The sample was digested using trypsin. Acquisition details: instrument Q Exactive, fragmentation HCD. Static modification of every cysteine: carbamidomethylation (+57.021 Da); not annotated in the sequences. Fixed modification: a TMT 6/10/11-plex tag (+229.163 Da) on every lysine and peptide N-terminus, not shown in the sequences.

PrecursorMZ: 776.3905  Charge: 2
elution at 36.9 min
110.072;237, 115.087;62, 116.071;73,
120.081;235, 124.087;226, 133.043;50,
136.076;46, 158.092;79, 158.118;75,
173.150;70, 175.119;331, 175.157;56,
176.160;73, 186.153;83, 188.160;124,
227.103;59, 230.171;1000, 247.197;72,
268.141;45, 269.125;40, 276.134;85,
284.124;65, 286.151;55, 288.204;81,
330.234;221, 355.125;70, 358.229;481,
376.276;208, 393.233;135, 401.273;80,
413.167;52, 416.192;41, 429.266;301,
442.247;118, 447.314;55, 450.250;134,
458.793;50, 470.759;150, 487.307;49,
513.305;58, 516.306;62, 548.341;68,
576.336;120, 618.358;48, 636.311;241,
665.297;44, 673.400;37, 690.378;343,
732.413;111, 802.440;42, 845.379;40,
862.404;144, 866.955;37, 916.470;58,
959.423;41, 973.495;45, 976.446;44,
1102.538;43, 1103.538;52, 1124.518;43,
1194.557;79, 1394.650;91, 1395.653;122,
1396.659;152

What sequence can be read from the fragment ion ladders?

For the precursor at m/z 776.3905 in charge state 2+, the neutral mass is 1550.766 Da.

y-ion ladder, read starting at the C-terminus, from H2O plus a proton (19.018):
y1 175.119: +156.101 = R
y3 450.250: +275.131 = tentatively F + Q, order unknown
y ion 636.311: +186.061 = tentatively W, or A + D, or E + G, order unknown
y ion 862.404: +226.093 = tentatively E + P, order unknown
y ion 976.446: +114.042 = N
y ion 1194.557: +218.111 = tentatively A + F, order unknown
What remains between the final y ion and the whole peptide (MH+)? 357.22 = Q with the terminal +229.16

Stepping through the b ions from the N-terminus, beginning from a proton (1.007):
b1 358.229: +357.222 = Q with the terminal +229.16
b2 429.266: +71.037 = A
b3 576.336: +147.070 = F
b4 690.378: +114.042 = N
b6 916.470: +226.092 = tentatively E + P, order unknown
b7 973.495: +57.025 = G
b8 1102.538: +129.043 = E
What is left from the last b ion to MH+ less water: 431.23 = a gap (residues unknown)

These singly charged ions give only part of the sequence: QAFN(226.092 Da)GE(275.131 Da)R.

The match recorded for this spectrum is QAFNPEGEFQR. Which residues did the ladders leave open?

Gap 226.092 -> PE (226.095)
Gap 275.131 -> FQ (275.127)
Its calculated mass is 1550.768 Da, and the precursor gives 1550.766.

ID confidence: 0.99
Labelled peaks:
Imm-F 120.081
y1-NH3 158.092
y1 175.119
int PE 227.103
cleaved tag 230.171
int FQ 276.134
int PEG 284.124
y2-NH3 286.151
a1 330.234
b1 358.229
a2 401.273
int PEGE 413.167
b2 429.266
y3 450.250
a3 548.341
b3 576.336
y5 636.311
b4 690.378
y7-NH3 845.379
y7 862.404
b6 916.470
y8-NH3 959.423
b7 973.495
y8 976.446
b8 1102.538
b8 M+1 1103.538
y10 1194.557